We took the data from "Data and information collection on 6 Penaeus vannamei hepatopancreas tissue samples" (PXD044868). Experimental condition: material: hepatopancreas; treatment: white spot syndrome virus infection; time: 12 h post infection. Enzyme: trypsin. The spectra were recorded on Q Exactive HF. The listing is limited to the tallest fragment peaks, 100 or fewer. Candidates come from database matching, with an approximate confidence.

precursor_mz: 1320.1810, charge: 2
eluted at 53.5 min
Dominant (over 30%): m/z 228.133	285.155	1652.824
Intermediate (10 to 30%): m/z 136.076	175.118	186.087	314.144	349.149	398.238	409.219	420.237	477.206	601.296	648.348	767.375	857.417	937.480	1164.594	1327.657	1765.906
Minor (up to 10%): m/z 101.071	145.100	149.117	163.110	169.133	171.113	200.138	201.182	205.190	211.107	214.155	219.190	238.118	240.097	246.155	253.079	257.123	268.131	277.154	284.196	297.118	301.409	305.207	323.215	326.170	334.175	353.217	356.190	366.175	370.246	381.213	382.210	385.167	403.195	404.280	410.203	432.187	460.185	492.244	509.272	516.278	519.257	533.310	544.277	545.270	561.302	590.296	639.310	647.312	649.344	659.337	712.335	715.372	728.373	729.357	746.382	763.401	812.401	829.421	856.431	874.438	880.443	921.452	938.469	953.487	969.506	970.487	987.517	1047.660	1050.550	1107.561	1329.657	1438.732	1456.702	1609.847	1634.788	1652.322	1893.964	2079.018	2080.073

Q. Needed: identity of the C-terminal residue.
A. That is arginine (R).

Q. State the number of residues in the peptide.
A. Its length is 25 residues.

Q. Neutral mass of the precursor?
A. Mass (neutral) 2638.347 Da, computed as (m/z − 1.00728) × 2.

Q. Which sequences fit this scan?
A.
1) NLGLYGQQIPVEYGGLGLGATEYAR | confident, 99%

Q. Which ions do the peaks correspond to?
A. 101.071 [imm. Q], 136.076 [imm. Y], 171.113 [internal-LG], 175.118 [y1], 186.087 [internal-GQ], 200.138 [a2], 211.107 [b2-NH3], 228.133 [b2], 246.155 [y2], 257.123 [internal-QQ], 268.131 [b3-NH3], 277.154 [internal-LY], 284.196 [internal-LGL], 285.155 [b3], 314.144 [internal-GQQ], 326.170 [internal-PVE], 334.175 [internal-GLY], 349.149 [internal-YGQ], 370.246 [a4], 381.213 [b4-NH3], 398.238 [b4], 409.219 [y3], 477.206 [internal-YGQQ], 533.310 [a5], 544.277 [b5-NH3], 561.302 [b5], 601.296 [b6-NH3], 639.310 [y5], 728.373 [b7-H2O], 729.357 [b7-NH3], 746.382 [b7], 856.431 [b8-H2O], 857.417 [b8-NH3], 874.438 [b8], 880.443 [y8], 937.480 [y9], 969.506 [b9-H2O], 970.487 [b9-NH3], 987.517 [b9], 1050.550 [y10], 1164.594 [y12], 1327.657 [y13], 1456.702 [y14], 1652.824 [y16], 1765.906 [y17], 1893.964 [y18]